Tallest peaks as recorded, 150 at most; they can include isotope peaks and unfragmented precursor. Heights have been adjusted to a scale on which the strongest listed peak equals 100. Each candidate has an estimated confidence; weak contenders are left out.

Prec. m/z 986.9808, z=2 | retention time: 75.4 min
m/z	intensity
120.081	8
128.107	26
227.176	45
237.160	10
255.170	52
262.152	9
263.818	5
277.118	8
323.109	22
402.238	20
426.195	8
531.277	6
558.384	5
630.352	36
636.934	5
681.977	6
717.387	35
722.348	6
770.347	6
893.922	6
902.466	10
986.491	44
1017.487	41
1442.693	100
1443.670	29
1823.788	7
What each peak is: 262.15 -> y2 | 630.35 -> y6 | 717.39 -> y7 | 902.47 -> y9 | 1017.49 -> y10 | 1442.69 -> y14 | 255.17 -> b2 | 402.24 -> b3 | 531.28 -> b4 | 237.16 -> b2-H2O | 128.11 -> a1 | 227.18 -> a2 | 277.12 -> internal FE | 426.20 -> internal PDNV | 120.08 -> imm F
Possible sequences:
1) [Acetyl]-LVFEPDNVDNASPATVSR | 40%
2) other | 60%
Measured neutral mass: 1971.947 Da

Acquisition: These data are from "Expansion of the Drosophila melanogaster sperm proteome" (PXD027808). This sample is of Drosophila melanogaster origin. Proteomic analysis of sperm isolated from seminal vesicles of Drosophila melanogaster males to expand the sperm proteome. Sperm came from 7-day-old virgin and mated males, about 300 males pooled per replicate, with two biological replicates per condition planned. Experimental condition: strain: w1118; material: sperm from seminal vesicles; time: 7 days old; medium: cornmeal medium. The digesting enzyme was trypsin. Which instrument? Q Exactive.